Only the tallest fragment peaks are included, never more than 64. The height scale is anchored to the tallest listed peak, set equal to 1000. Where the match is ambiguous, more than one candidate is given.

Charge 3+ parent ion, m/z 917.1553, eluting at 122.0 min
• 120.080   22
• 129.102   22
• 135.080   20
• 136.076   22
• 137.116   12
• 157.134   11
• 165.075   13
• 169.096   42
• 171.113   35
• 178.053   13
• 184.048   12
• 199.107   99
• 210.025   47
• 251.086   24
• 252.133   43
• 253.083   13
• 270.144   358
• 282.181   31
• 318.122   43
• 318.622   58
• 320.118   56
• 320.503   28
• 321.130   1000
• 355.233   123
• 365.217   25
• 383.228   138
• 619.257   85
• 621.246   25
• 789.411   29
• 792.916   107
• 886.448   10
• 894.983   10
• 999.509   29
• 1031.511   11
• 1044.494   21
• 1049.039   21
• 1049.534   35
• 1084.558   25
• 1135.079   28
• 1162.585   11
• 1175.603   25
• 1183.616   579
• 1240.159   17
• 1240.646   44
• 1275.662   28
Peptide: TPAIPTAVNLADSRTPAAAAAMNLASPR at M+1 (strong, 90%)
Mods: none
Protein: Serine/arginine repetitive matrix protein 2 (SRRM2, Q9UQ35)
Species: Homo sapiens
Measured neutral mass: 2748.444 Da (M+1 peak)
Residues whose order the peaks leave open: T1-P2, N9-D12, S13-T15, P16-R28
Assigned peaks: int(PA) (169.096), a2 (171.113), b2 (199.107), b3-H2O (252.133), b3 (270.144), int(PAI) (282.181), a4 (355.233), b4-H2O (365.217), b4 (383.228), y16++ (792.916), y20++ (999.509), y21++ (1049.039), y21++ 13C (1049.534), y22++ (1084.558), y23++ (1135.079), y24++ (1183.616), y25++ (1240.159), y13 (1240.646), y26++ (1275.662)

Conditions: Sample: Homo sapiens. UPS1 standard protein mixture spiked at 100, 300 or 600 fmol; shotgun LC-MS/MS on a Q Exactive. Conditions of this sample: material: UPS1 protein standard spike-in; dose: 300 fmol UPS1; method: Q Exactive shotgun LC-MS/MS. The peptides result from digestion with trypsin. Peptides were fragmented with HCD.